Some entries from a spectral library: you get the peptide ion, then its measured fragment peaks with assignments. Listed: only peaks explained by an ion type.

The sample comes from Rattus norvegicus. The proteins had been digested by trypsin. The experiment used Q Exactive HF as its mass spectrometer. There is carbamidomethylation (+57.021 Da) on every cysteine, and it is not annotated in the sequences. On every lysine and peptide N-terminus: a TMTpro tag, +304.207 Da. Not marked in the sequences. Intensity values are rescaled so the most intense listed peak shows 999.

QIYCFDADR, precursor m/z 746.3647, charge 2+
BEGIN PEAKS
112.087, 65 R-NH3 immonium
120.081, 127 F immonium
136.076, 111 Y immonium
158.092, 107 y1-NH3
175.119, 894 y1
273.119, 56 y2-NH3
305.214, 200 tag ion
361.183, 597 y3
405.278, 60 a1
423.133, 70 internal-CFD
433.273, 293 b1
546.356, 176 b2
709.420, 179 b3
783.308, 73 y6
869.449, 100 b4
946.371, 141 y7
1059.456, 152 y8
1131.545, 141 b6
1491.718, 999 prec
END PEAKS
Posterior probability: 99%

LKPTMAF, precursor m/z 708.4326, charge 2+
BEGIN PEAKS
120.081, 109 F immonium
237.123, 28 y2
305.214, 241 tag ion
390.303, 117 a1
401.185, 37 internal-PTMA
418.298, 313 b1
566.264, 68 y5
581.366, 32 b5-H2O 2+
822.605, 66 a2
850.600, 348 b2
998.566, 215 y6
1020.705, 38 a4
1030.690, 29 b4-H2O
1048.701, 203 b4
1151.746, 154 a5
1179.741, 274 b5
1222.783, 74 a6
1250.778, 193 b6
1415.853, 999 prec
END PEAKS
Posterior probability: 95%

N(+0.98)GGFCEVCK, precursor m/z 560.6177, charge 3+
BEGIN PEAKS
120.081, 519 F immonium
305.215, 210 tag ion
420.241, 167 b1
451.320, 999 y1
477.263, 49 b2
534.285, 339 b3
611.351, 565 y2
681.353, 366 b4
710.419, 106 y3
813.388, 42 a5
841.383, 110 b5
942.431, 68 a6
970.426, 203 b6
END PEAKS
Posterior probability: 99%

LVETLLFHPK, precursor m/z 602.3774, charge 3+
BEGIN PEAKS
110.071, 643 H immonium
120.081, 162 F immonium
231.097, 13 internal-ET
235.119, 19 internal-HP
257.140, 33 internal-FH-CO
285.135, 46 internal-FH
305.214, 66 tag ion
390.303, 29 a1
398.219, 13 internal-LFH
418.298, 120 b1
451.320, 166 y1
517.367, 97 b2
548.372, 999 y2
646.409, 177 b3
667.421, 64 y3-H2O
685.431, 124 y3
719.464, 19 a4
729.446, 204 b4-H2O
747.458, 378 b4
832.498, 40 y4
832.551, 44 a5
842.530, 143 b5-H2O
860.541, 449 b5
945.580, 15 y5
945.632, 21 a6
973.625, 364 b6
1092.698, 35 a7
1120.694, 110 b7
1257.754, 16 b8
1805.115, 47 prec
END PEAKS
Posterior probability: 99%